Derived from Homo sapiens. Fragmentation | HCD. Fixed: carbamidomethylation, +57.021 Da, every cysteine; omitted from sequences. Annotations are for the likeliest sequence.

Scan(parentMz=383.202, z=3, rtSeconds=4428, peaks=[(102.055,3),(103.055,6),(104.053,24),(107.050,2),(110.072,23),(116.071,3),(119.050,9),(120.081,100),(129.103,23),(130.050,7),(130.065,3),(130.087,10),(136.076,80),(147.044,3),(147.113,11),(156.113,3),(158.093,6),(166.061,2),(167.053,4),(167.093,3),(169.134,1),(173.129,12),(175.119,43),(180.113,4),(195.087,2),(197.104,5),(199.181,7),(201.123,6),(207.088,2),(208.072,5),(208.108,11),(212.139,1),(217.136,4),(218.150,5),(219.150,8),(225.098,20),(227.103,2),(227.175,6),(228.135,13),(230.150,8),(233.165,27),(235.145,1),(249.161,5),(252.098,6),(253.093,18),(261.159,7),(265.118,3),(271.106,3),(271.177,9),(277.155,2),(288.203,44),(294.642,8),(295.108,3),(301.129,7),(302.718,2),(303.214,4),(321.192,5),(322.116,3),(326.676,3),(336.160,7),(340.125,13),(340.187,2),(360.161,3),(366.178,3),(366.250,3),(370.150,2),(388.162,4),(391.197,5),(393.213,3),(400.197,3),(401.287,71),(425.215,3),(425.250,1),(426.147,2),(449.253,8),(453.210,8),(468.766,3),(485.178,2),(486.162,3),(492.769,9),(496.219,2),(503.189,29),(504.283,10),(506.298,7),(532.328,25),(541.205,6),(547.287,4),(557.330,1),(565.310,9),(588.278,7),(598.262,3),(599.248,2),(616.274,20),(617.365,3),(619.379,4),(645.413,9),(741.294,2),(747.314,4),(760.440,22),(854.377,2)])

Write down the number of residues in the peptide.
Its length is 9 residues.

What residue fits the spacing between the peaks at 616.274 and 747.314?
Gap: 131.040 | Match: methionine (M) | Residue mass: 131.040

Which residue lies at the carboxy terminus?
The residue is arginine (R).

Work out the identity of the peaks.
{"y1 +R": 175.119, "y2 +L": 288.203, "y3 +L": 401.287, "y4 +M": 532.328, "y5 +L": 645.413, "y6 +D": 760.440, "y7²⁺ +H": 449.253, "y8²⁺ +S": 492.769, "b3 +YSH": 388.162, "b4 +D": 503.189, "b4²⁺": 252.098, "b5 +L": 616.274, "b6 +M": 747.314, "y1-NH3": 158.093, "y2-NH3": 271.177, "b3-H2O": 370.150, "b4-H2O": 485.178, "b5-H2O": 598.262, "a5": 588.278, "int(SH-CO)": 197.104, "int(LL-CO)": 199.181, "int(SH-H2O)": 207.088, "int(SH)": 225.098, "int(LL)": 227.175, "int(HD)": 253.093, "int(SHD-H2O)": 322.116, "int(SHD)": 340.125, "int(DLM)": 360.161, "int(HDL)": 366.178, "int(SHDL)": 453.210, "M immonium": 104.053, "H immonium": 110.072, "Y immonium": 136.076}

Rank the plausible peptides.
1. YSHDLMLLR (0.99)